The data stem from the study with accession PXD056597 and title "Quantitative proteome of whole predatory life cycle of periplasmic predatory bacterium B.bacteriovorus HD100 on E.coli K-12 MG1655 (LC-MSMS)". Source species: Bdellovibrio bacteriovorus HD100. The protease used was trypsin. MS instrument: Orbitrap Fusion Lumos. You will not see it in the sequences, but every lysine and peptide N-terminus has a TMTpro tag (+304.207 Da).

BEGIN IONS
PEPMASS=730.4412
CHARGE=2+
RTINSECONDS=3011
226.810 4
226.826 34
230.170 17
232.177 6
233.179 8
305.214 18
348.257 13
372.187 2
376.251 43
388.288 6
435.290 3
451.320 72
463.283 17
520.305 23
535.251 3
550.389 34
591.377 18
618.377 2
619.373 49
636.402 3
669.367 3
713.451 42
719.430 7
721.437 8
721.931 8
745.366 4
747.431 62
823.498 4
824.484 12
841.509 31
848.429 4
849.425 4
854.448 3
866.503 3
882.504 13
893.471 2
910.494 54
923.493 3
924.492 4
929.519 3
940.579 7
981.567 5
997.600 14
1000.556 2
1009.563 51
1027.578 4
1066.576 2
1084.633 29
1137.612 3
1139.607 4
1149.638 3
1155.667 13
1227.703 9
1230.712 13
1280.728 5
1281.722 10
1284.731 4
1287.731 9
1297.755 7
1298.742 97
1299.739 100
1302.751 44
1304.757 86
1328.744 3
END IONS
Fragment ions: [(305.214, "cleaved tag"), (348.257, "a1"), (372.187, "int(SGVQ)"), (376.251, "b1"), (435.290, "a2"), (451.320, "y1"), (463.283, "b2"), (520.305, "b3"), (550.389, "y2"), (591.377, "a4"), (619.373, "b4"), (713.451, "y3"), (721.437, "precursor-H2O²⁺"), (721.931, "precursor-NH3²⁺"), (747.431, "b5"), (823.498, "y4-H2O"), (824.484, "y4-NH3"), (841.509, "y4"), (882.504, "a6"), (893.471, "b6-NH3"), (910.494, "b6"), (940.579, "y5"), (981.567, "a7"), (997.600, "y6"), (1009.563, "b7"), (1084.633, "y7")]
Likeliest peptide: ASGVQYVK
ID confidence: 0.99
Elemental formula: C54[13C]14H112N12[15N]4O18
Monoisotopic mass: 1458.8692 Da
Precursor error: -0.9 ppm
Intensity explained: 54%
Protein's organism: Bdellovibrio bacteriovorus
Residues whose order the peaks leave open: none